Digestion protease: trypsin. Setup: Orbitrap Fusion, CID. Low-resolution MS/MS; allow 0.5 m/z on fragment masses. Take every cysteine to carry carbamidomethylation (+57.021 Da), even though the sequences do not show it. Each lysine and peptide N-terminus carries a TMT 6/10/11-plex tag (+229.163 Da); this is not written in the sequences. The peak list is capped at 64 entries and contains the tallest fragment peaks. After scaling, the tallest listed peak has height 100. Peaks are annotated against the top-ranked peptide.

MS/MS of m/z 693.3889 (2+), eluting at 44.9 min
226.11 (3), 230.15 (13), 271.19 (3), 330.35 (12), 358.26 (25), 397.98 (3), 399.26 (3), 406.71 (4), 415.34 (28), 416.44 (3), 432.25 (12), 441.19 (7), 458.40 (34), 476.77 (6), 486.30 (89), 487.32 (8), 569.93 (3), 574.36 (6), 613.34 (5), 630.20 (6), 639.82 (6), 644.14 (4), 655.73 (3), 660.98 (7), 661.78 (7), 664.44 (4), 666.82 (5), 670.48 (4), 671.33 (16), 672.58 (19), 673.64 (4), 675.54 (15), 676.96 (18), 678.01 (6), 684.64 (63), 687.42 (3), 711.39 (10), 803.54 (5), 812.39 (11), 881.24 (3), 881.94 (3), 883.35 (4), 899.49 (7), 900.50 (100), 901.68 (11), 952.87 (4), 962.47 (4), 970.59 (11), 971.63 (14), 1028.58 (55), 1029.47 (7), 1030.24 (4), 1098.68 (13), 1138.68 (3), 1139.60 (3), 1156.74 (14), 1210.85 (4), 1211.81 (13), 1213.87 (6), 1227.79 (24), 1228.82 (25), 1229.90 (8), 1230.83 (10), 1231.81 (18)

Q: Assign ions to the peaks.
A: 487.32 y4, 574.36 y5, 675.54 y6, 803.54 y7, 900.50 y8, 971.63 y9, 1028.58 y10, 358.26 b1, 415.34 b2, 711.39 b5, 812.39 b6, 899.49 b7, 970.59 b8, 1098.68 b9, 1211.81 b10, 271.19 y2-NH3, 399.26 y3-NH3, 330.35 a1, 458.40 a3, 486.30 b3 or y9²⁺, 684.64 precursor-H2O²⁺, 901.68 y8 iso1, 1029.47 y10 iso1

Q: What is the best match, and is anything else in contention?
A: QGAPQTSAQLR - confident

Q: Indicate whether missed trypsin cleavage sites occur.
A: There are none.

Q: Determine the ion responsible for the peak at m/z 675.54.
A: m/z 675.54, ion y6, the last 6 residues (TSAQLR), charge 1+.

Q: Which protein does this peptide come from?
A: ALG3 protein (PAPYR_10632, A0ABQ8U8D8), residues 1026 to 1036.

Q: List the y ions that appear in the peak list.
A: y4, y5, y6, y7, y8, y9 and y10.